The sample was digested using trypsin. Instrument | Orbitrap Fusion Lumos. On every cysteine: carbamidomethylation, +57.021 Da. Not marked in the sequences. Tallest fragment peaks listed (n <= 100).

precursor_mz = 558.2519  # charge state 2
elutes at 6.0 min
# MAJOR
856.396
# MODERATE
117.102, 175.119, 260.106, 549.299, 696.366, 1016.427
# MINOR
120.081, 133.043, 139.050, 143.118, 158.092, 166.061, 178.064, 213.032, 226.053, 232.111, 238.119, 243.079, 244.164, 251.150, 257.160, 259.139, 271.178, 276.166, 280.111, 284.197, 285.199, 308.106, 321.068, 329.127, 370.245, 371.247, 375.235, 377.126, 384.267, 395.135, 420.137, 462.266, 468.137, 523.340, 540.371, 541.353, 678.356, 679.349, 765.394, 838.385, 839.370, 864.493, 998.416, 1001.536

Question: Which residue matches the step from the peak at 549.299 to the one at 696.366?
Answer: They sit 147.067 apart, and that matches phenylalanine (F) (residue mass 147.068).

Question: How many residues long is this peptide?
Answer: It has 9 residues.

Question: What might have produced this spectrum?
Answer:
1. VCCFSSVTR 99%

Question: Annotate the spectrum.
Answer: 175.119 y1; 276.166 y2; 375.235 y3; 462.266 y4; 549.299 y5; 696.366 y6; 856.396 y7; 1016.427 y8; 260.106 b2; 420.137 b3; 158.092 y1-NH3; 259.139 y2-NH3; 678.356 y6-H2O; 838.385 y7-H2O; 839.370 y7-NH3; 998.416 y8-H2O; 232.111 a2; 280.111 CF-CO internal; 308.106 CF internal; 321.068 CC internal; 377.126 CFS-H2O internal; 395.135 CFS internal; 468.137 CCF internal; 120.081 immonium F; 133.043 immonium C(cam)

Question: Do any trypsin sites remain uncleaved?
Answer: No site was missed.

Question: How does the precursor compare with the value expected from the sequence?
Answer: m/z calculated: 558.2523. Resulting error: -0.6 ppm.

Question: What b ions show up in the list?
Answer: b2 and b3.